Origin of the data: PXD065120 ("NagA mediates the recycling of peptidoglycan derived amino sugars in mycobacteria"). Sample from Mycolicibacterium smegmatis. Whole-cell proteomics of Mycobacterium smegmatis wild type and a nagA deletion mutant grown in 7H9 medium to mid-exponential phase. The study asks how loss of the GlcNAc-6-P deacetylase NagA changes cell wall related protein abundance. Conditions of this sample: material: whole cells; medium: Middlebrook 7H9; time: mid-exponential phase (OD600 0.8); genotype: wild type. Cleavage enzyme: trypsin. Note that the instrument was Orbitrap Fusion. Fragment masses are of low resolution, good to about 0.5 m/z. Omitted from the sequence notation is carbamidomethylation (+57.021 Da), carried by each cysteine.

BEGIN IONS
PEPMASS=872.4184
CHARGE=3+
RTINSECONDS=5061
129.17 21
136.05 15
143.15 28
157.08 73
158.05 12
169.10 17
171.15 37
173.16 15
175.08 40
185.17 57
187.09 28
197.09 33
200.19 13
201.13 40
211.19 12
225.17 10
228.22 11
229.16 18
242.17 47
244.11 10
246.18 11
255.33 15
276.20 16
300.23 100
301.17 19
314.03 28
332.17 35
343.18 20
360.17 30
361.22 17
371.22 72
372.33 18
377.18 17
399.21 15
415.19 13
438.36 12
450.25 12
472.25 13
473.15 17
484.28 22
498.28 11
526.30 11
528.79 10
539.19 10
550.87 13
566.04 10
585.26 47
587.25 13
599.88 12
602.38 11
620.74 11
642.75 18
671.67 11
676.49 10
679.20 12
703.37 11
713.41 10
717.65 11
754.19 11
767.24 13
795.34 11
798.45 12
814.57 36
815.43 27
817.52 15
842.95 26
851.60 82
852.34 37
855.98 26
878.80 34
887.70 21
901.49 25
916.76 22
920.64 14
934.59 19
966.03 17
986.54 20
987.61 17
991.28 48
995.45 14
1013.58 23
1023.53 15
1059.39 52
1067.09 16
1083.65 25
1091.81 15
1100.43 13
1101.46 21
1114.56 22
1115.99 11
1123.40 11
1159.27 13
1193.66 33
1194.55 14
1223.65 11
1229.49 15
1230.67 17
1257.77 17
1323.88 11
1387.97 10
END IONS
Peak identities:
175.08  y1
246.18  y2
377.18  y3
585.26  y5
814.57  y8
986.54  y10
1100.43  y11
550.87  y11++
1229.49  y12
851.60  y16++
1123.40  y21++
185.17  b2
300.23  b3
371.22  b4
484.28  b5
228.22  y2-H2O
229.16  y2-NH3
360.17  y3-NH3
343.18  a4
157.08  a2 or y1-H2O
136.05  imm. Y
372.33  b4 isotope
Peptide call: ALDALDTDVPVYLENTAGGDHAMAR 0.99
Chemical formula: C111H175N31O40S; Monoisotopic mass: 2614.2333 Da; Precursor error: +0.0 ppm; Matched intensity: 34%; Bonds covered: 13 of 24; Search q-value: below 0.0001; Neutral mass: 2614.233 Da; Residues the ladder does not order: A1-L2, D6-V9, P10-L13, T16-A17, G18-D20, H21-A22